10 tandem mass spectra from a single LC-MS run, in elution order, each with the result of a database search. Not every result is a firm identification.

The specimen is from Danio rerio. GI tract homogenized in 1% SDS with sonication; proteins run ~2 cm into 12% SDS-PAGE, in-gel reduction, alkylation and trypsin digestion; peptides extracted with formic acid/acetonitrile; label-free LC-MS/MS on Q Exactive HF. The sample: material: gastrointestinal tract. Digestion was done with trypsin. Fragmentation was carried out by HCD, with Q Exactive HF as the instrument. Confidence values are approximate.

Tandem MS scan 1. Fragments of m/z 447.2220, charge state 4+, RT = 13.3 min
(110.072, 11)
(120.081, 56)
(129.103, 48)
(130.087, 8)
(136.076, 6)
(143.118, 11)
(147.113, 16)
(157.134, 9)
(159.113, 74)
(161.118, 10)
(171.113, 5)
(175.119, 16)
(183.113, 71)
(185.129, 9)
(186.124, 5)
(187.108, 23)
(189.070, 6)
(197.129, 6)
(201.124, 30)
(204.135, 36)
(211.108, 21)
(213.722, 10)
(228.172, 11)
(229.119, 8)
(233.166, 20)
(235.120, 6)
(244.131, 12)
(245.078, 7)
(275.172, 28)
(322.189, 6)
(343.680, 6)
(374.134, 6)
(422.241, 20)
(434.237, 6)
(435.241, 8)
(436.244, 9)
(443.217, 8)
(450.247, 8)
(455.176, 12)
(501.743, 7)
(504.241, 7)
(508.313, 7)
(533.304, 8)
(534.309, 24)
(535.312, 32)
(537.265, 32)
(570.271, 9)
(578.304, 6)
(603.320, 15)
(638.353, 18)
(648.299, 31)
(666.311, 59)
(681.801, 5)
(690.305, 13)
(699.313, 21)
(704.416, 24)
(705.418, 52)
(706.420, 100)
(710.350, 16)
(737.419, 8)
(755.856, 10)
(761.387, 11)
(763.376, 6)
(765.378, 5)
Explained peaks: 175.12 y1, 322.19 y2, 450.25 y3, 578.30 y4, 501.74 y7 2+, 570.27 y8 2+, 699.31 y10 2+, 755.86 y11 2+, 504.24 y11 3+, 690.31 y10-H2O 2+, 186.12 b3-H2O 2+, 110.07 immonium H, 120.08 immonium F
Best match: KFLEEHTH[Carbamidomethyl]EQQFR
Estimated confidence: very weak
Not ruled out: KFLEEHTHE[Carbamidomethyl]QQFR (very weak)
The peaks do not settle the modification site.

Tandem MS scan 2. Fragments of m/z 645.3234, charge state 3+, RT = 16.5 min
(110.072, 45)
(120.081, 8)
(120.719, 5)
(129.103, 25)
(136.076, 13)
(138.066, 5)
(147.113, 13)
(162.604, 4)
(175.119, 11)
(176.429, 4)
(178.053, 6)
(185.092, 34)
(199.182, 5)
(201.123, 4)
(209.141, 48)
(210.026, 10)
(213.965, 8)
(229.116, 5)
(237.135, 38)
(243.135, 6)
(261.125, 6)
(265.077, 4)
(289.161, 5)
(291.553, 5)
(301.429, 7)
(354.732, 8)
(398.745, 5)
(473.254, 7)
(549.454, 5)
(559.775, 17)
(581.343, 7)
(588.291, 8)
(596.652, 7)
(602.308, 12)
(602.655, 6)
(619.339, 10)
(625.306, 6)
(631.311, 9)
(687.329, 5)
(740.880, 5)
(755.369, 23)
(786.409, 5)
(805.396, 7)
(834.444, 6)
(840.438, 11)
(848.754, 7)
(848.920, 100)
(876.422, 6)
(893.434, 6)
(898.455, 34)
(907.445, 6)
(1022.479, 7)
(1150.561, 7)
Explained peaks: 175.12 y1, 619.34 y11 2+, 740.88 y13 2+, 805.40 y14 2+, 848.92 y15 2+, 898.46 y16 2+, 237.14 b2, 209.14 a2, 110.07 immonium H
Best match: HVSEQDRPEEGLGPNIR as its M+1 isotope
Estimated confidence: strong

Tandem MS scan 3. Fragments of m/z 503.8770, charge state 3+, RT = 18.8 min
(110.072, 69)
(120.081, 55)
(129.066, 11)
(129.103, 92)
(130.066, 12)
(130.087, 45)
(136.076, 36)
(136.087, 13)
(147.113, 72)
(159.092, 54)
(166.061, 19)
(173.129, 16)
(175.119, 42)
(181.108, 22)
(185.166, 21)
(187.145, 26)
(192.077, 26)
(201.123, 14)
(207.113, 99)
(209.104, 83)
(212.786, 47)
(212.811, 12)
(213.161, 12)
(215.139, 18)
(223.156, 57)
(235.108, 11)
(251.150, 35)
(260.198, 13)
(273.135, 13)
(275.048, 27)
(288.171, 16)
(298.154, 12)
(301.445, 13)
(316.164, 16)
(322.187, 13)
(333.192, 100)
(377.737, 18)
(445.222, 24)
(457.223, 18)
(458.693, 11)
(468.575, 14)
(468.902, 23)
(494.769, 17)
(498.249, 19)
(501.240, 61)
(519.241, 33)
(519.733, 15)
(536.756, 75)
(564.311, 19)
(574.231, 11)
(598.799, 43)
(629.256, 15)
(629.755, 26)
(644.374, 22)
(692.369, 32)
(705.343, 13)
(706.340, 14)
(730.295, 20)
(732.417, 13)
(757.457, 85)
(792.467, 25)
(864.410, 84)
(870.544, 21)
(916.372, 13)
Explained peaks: 175.12 y1, 730.30 y5, 916.37 y6, 458.69 y6 2+, 574.23 y9 2+, 235.11 b2, 629.26 y10-H2O 2+, 629.76 y10-NH3 2+, 207.11 a2, 110.07 immonium H, 120.08 immonium F, 159.09 immonium W
Best match: SFQSGSWC[Carbamidomethyl]EEHR
Estimated confidence: moderate

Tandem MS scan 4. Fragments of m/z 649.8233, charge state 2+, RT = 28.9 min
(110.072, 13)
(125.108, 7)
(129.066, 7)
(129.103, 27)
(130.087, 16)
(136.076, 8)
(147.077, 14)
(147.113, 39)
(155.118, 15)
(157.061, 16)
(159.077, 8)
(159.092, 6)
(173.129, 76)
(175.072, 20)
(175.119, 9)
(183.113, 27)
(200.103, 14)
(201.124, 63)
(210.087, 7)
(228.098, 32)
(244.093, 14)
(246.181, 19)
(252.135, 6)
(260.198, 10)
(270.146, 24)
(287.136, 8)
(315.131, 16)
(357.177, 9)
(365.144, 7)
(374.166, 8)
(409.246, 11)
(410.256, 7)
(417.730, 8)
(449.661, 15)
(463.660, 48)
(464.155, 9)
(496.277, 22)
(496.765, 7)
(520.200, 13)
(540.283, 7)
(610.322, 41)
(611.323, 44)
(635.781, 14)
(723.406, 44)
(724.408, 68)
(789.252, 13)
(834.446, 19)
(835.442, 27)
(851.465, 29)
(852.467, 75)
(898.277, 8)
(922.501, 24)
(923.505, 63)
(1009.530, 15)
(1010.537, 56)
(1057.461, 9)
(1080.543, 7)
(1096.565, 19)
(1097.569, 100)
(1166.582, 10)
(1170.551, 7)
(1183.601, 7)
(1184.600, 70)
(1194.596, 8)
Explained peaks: no ion series assigned
Best match: not identified

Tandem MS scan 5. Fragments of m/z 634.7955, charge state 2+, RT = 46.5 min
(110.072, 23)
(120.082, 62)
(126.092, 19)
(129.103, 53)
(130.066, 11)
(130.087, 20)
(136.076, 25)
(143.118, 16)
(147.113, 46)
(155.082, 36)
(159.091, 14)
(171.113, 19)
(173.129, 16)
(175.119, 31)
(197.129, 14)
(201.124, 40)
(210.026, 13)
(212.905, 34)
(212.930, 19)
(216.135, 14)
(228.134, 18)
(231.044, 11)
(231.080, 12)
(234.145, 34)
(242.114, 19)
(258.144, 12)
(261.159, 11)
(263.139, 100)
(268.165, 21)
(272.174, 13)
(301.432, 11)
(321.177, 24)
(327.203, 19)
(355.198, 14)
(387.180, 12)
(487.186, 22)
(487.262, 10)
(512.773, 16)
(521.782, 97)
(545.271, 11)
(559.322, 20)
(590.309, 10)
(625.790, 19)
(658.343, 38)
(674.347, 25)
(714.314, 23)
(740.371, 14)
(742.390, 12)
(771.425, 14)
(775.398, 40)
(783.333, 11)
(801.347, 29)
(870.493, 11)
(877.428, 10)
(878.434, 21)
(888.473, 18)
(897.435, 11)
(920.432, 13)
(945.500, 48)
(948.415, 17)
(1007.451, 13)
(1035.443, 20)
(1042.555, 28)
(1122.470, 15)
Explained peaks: 147.11 y1, 234.15 y2, 321.18 y3, 897.44 y8, 487.19 b4, 714.31 b6, 801.35 b7, 948.42 b8, 1035.44 b9, 1122.47 b10, 129.10 y1-H2O, 130.09 y1-NH3, 216.14 y2-H2O, 783.33 b7-H2O, 231.08 a2, 1007.45 a9, 625.79 prec-H2O 2+, 120.08 immonium F
Best match: M[Oxidation]E[Dehydrated]IDLNSFSSK
Estimated confidence: strong
Error: +0.8 ppm

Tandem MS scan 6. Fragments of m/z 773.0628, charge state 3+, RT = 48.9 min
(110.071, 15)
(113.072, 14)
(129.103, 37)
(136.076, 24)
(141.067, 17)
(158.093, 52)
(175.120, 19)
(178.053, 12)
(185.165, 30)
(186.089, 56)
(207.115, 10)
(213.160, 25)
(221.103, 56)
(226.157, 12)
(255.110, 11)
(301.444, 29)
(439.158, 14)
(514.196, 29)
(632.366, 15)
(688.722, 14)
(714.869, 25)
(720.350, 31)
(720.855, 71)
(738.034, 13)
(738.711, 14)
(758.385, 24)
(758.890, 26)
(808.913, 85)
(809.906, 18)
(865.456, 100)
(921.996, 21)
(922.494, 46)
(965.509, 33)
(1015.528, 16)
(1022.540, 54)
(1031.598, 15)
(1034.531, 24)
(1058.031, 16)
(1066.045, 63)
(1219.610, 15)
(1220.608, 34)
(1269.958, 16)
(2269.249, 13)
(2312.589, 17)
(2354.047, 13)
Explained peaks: 175.12 y1, 632.37 y6, 714.87 y13 2+, 758.39 y14 2+, 808.91 y15 2+, 865.46 y16 2+, 922.00 y17 2+, 965.51 y18 2+, 1022.54 y19 2+, 1066.05 y20 2+, 186.09 b2, 255.11 b3-H2O, 158.09 a2, 110.07 immonium H, 758.89 y14 2+ isotope, 922.49 y17 2+ isotope
Best match: NASNSLITSHFRPSGDSSIIGR as its M+1 isotope
Estimated confidence: strong

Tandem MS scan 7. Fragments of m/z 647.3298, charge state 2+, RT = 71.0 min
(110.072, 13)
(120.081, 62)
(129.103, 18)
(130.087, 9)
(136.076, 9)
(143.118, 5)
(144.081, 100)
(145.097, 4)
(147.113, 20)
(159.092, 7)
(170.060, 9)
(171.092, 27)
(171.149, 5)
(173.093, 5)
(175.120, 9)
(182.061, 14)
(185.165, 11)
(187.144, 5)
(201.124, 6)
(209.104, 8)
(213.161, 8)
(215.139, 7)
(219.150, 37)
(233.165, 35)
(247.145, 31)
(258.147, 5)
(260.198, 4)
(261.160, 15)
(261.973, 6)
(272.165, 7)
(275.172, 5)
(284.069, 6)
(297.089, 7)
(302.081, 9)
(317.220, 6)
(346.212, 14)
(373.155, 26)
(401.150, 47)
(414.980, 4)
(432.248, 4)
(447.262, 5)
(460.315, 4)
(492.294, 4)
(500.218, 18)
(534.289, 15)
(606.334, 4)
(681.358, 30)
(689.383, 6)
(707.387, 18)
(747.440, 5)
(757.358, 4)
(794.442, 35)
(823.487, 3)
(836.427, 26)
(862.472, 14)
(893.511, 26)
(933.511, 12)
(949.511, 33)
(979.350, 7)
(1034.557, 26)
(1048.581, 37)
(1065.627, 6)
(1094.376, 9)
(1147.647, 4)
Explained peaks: 147.11 y1, 275.17 y2, 346.21 y3, 447.26 y4, 534.29 y5, 681.36 y6, 794.44 y7, 893.51 y8, 302.08 b3, 401.15 b4, 500.22 b5, 129.10 y1-H2O, 130.09 y1-NH3, 258.15 y2-NH3, 284.07 b3-H2O, 373.16 a4, 120.08 immonium F
Best match: C[Pyro-carbamidomethyl]SAVVLFSTAQK
Estimated confidence: moderate

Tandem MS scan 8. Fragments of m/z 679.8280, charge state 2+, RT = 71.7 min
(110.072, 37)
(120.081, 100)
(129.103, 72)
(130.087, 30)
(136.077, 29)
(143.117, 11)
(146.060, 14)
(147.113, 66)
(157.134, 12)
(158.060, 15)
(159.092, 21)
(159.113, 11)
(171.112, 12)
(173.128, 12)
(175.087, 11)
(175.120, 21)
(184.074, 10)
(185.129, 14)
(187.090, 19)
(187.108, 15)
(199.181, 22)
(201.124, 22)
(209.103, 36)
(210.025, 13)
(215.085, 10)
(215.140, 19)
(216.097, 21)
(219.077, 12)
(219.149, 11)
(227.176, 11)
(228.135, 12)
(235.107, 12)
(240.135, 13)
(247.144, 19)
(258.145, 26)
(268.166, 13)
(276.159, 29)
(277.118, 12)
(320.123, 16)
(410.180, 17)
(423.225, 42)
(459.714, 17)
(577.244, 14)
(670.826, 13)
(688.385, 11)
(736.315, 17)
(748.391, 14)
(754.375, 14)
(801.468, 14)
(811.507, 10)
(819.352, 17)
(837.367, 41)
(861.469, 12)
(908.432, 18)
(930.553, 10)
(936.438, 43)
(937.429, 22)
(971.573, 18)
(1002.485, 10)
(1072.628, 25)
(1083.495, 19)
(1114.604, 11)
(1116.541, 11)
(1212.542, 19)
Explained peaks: no ion series assigned
Best match: not identified

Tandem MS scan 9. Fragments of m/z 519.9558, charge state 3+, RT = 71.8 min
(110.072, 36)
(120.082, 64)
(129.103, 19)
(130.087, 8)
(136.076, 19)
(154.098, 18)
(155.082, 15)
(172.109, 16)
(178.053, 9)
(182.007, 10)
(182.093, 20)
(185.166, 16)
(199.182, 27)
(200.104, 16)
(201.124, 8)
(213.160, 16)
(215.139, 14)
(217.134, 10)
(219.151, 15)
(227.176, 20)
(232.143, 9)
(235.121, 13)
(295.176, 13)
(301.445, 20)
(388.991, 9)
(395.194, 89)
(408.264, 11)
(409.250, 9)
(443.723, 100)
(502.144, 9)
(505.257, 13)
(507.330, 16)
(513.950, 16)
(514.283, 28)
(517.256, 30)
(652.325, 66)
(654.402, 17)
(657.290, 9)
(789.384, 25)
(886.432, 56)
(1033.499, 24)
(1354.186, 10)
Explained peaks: 232.14 y2, 505.26 y4, 652.33 y5, 789.38 y6, 395.19 y6 2+, 886.43 y7, 443.72 y7 2+, 1033.50 y8, 517.26 y8 2+, 200.10 b2, 182.09 b2-H2O, 295.18 b3-H2O, 408.26 b4-H2O, 409.25 b4-NH3, 507.33 b5-H2O, 654.40 b6-H2O, 172.11 a2, 513.95 prec-H2O 3+, 514.28 prec-NH3 3+, 185.17 int LV-CO, 199.18 int LL-CO, 213.16 int LV, 227.18 int LL, 235.12 int PH, 110.07 immonium H, 120.08 immonium F
Best match: QALLVFPHFC[Carbamidomethyl]LGR
Estimated confidence: strong
Error: +10.9 ppm

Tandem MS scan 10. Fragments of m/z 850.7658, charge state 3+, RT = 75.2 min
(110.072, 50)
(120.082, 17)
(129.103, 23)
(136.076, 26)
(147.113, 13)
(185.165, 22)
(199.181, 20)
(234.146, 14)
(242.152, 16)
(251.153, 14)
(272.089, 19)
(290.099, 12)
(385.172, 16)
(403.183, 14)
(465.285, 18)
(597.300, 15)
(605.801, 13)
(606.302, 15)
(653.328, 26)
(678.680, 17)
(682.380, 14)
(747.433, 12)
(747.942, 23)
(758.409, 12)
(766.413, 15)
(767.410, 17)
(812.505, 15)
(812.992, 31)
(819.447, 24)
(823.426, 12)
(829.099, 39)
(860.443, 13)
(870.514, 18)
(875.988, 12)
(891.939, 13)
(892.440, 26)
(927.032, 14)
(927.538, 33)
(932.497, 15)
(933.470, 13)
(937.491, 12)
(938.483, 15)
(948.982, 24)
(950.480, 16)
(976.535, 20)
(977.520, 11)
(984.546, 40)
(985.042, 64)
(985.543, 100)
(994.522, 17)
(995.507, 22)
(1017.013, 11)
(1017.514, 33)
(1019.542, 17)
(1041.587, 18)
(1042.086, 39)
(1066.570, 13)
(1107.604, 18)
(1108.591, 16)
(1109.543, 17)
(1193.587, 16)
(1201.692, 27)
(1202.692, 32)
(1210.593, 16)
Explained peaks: 147.11 y1, 234.15 y2, 950.48 y8, 891.94 y15 2+, 1017.01 y17 2+, 290.10 b3, 403.18 b4, 653.33 b6, 766.41 b7, 994.52 b9, 1107.60 b10, 129.10 y1-H2O, 272.09 b3-H2O, 385.17 b4-H2O, 110.07 immonium H, 120.08 immonium F, 136.08 immonium Y, 767.41 b7 isotope, 892.44 y15 2+ isotope, 1017.51 y17 2+ isotope
Best match: DSSLLHILDLYEQAHFTALM[Oxidation]SK as its M+2 isotope
Estimated confidence: strong